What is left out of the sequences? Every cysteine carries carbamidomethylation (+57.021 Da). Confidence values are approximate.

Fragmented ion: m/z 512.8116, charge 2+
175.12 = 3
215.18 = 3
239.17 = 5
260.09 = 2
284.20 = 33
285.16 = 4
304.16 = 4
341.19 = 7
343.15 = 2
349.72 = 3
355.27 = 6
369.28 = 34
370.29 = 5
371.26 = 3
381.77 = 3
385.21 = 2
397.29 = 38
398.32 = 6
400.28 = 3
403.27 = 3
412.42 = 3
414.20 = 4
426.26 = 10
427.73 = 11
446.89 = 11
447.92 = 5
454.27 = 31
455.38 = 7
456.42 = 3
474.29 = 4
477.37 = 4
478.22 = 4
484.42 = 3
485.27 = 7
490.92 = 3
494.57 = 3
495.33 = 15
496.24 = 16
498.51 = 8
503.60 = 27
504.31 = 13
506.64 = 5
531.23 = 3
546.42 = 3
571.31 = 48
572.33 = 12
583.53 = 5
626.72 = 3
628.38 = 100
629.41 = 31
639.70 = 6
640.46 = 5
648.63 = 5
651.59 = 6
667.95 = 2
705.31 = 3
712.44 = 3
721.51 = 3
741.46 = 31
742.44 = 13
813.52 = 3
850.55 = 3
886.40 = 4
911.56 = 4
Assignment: LGLIGPAVER [very strong, 99%]
Molecular formula: C46H81N13O13; Mass error: +0.9 ppm; Bond coverage: 9 of 9; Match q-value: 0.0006; Neutral mass: 1023.609 Da
Peak annotations:
628.38,y6
571.31,y5
397.29,b4
369.28,a4
284.20,b3
629.41,y6 M+1
741.46,y7
454.27,b5
503.60,prec-H2O^2
742.44,y7 M+1
572.33,y5 M+1
427.73,y8^2
426.26,a5
455.38,b5 M+1
398.32,b4 M+1
304.16,y2
474.29,y4
911.56,y9
721.51,b8
850.55,b9
175.12,y1
403.27,y3
385.21,y3-H2O

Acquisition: The sample was prepared from Cutibacterium granulosum DSM 20700. The protease here was trypsin. Setup: Orbitrap Fusion Lumos, CID. Fragments were measured at unit resolution, so match them within 0.5 m/z.